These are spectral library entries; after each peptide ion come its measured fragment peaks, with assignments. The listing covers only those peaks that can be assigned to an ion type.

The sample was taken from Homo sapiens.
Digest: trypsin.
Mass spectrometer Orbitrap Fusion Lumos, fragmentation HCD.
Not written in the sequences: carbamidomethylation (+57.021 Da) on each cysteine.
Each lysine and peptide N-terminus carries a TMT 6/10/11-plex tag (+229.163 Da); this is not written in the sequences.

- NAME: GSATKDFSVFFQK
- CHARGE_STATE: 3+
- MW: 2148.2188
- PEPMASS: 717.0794
m/z (Th);Abundance;ion
120.080;0.16;Imm-F
230.169;1.00;cleaved tag
376.275;0.59;y1
504.332;0.21;y2
509.799;0.65;b6++
583.331;0.15;b7++
626.851;0.36;b8++
651.399;0.23;y3
676.392;0.18;b9++
711.406;0.14;precursor-NH3+++
749.922;0.12;b10++
798.469;0.32;y4
897.528;0.11;y5
1131.629;0.12;y7
Match confidence: near certain

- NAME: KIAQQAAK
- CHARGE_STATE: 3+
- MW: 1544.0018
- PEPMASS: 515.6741
m/z (Th);Abundance;ion
230.170;1.00;cleaved tag
294.218;0.48;b1++
350.760;0.39;b2++
376.276;0.47;y1
386.278;0.78;b3++
447.313;0.65;y2
450.308;0.75;b4++
500.339;0.55;y3-H2O
509.999;0.75;precursor-NH3+++
518.350;0.79;y3
549.852;0.44;b6++
585.374;0.25;b7++
587.426;0.29;b1
646.407;0.37;y4
774.463;0.30;y5
845.501;0.33;y6
899.605;0.18;b4
958.580;0.16;y7
Match confidence: near certain